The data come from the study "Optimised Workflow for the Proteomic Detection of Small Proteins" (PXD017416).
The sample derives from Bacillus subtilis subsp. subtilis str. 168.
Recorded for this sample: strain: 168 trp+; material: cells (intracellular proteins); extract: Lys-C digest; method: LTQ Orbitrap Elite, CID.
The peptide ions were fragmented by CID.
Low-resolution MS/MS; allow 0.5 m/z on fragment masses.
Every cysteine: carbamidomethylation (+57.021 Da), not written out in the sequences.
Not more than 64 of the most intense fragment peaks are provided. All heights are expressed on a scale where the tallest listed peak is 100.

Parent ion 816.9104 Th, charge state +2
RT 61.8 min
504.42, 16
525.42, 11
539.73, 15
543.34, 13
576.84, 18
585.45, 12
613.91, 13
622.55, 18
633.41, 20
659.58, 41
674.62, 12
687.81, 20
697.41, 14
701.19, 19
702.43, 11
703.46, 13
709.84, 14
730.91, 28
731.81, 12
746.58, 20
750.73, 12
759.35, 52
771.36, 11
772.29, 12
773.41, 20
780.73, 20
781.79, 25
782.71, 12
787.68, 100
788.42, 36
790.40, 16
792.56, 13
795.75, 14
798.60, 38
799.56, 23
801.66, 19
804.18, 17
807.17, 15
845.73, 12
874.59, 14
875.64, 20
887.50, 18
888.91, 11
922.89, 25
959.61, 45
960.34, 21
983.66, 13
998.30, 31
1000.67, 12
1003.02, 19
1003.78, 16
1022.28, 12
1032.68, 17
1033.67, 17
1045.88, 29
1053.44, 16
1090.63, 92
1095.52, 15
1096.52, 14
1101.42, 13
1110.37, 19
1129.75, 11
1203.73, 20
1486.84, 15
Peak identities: 504.42 [y(4)], 525.42 [b(5)-H2O], 543.34 [b(5)], 633.41 [y(5)], 746.58 [y(6)], 759.35 [y(13) 2+], 771.36 [b(7)-NH3], 788.42 [b(7)], 887.50 [b(8)], 959.61 [y(8)], 983.66 [b(9)-NH3], 1000.67 [b(9)], 1090.63 [y(9)], 1129.75 [b(10)], 1203.73 [y(10)], 1486.84 [b(13)]
Matches:
* DVNTLMNVLEEEVK [99%]
Modified residues: none; Elemental formula: C69H117N17O26S; Calculated mass: 1631.8076 Da; Mass error: -0.9 ppm; Explained intensity: 30%; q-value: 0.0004; Protein match: Tryptophan synthase beta chain (trpB, P07600); Residues: 384-397; Protein's organism: Bacillus subtilis; Precursor neutral mass: 1631.806 Da; Residues whose order the peaks leave open: V2-T4, E11-V13